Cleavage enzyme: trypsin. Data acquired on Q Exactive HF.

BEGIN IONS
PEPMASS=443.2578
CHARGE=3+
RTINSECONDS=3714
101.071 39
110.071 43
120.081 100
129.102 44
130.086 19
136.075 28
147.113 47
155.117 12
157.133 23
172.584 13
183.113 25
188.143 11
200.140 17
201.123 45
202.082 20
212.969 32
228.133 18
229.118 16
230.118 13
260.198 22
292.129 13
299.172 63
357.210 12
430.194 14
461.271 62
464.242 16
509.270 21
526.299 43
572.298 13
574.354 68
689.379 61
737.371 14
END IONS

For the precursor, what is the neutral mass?
That works out to 1326.752 Da: (m/z − 1.00728) × 3.

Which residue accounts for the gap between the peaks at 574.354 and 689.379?
Gap of 115.025 observed, consistent with residue mass 115.027 for aspartate (D).

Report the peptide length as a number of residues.
It contains 12 residues.

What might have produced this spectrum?
LGQLNIDISNIK
ID confidence: very strong, 99%

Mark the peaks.
147.113 y1
260.198 y2
461.271 y4
574.354 y5
689.379 y6
299.172 b3
526.299 b5
129.102 y1-H2O
130.086 y1-NH3
357.210 y3-NH3
509.270 b5-NH3
737.371 b7-NH3
183.113 internal IS-H2O
200.140 internal LN-CO
201.123 internal IS
202.082 internal SN
228.133 internal LN
229.118 internal ID
430.194 internal DISN
101.071 Q immonium